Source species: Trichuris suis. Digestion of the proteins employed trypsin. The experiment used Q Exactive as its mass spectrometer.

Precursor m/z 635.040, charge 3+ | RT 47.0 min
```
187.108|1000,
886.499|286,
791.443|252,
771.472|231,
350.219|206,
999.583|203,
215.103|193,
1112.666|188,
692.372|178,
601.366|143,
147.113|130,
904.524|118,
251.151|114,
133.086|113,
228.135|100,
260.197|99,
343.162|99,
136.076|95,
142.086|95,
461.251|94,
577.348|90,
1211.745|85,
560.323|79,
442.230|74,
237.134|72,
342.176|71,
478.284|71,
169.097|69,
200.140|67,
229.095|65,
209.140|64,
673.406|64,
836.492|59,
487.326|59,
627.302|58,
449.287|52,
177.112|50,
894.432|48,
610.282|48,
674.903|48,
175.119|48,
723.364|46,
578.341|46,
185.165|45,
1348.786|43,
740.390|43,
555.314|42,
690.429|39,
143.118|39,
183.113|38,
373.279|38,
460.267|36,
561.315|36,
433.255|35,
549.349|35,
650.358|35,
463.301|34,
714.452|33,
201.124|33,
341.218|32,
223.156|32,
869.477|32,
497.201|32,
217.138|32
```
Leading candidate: DVQVLHVILDGLNNILK
Probability: 99%
PTMs: none; Monoisotopic mass: 1902.0938 Da; Share of listed intensity explained: 74%; Neutral mass: 1902.098 Da; Order taken from the database: D1-V2
Explained peaks:
```
187.108|1000 "a2",
886.499|286 "y8",
791.443|252 "b7",
771.472|231 "y7",
350.219|206 "int(VLH)",
999.583|203 "y9",
215.103|193 "b2",
1112.666|188 "y10",
692.372|178 "b6",
601.366|143 "y5",
147.113|130 "y1",
904.524|118 "b8",
251.151|114 "int(LH)",
133.086|113 "n/a",
228.135|100 "int(VQ)",
260.197|99 "y2",
343.162|99 "b3",
136.076|95 "n/a",
142.086|95 "n/a",
461.251|94 "n/a",
577.348|90 "n/a",
1211.745|85 "y11",
560.323|79 "n/a",
442.230|74 "b4",
237.134|72 "int(HV)",
342.176|71 "int(LNN)",
478.284|71 "n/a",
169.097|69 "n/a",
200.140|67 "int(VQ-CO)",
229.095|65 "int(NN)",
209.140|64 "int(HV-CO)",
673.406|64 "n/a",
836.492|59 "y15-NH3++",
487.326|59 "y4",
627.302|58 "n/a",
449.287|52 "int(VLHV)",
177.112|50 "n/a",
894.432|48 "n/a",
610.282|48 "n/a",
674.903|48 "y12++",
175.119|48 "n/a",
723.364|46 "n/a",
578.341|46 "n/a",
185.165|45 "n/a",
1348.786|43 "y12",
740.390|43 "n/a",
555.314|42 "b5",
690.429|39 "n/a",
143.118|39 "n/a",
183.113|38 "n/a",
373.279|38 "y3",
460.267|36 "n/a",
561.315|36 "n/a",
433.255|35 "n/a",
549.349|35 "n/a",
650.358|35 "n/a",
463.301|34 "int(LHVI)",
714.452|33 "y6",
201.124|33 "n/a",
341.218|32 "int(QVL)",
223.156|32 "int(LH-CO)",
869.477|32 "y8-NH3",
497.201|32 "n/a",
217.138|32 "n/a"
```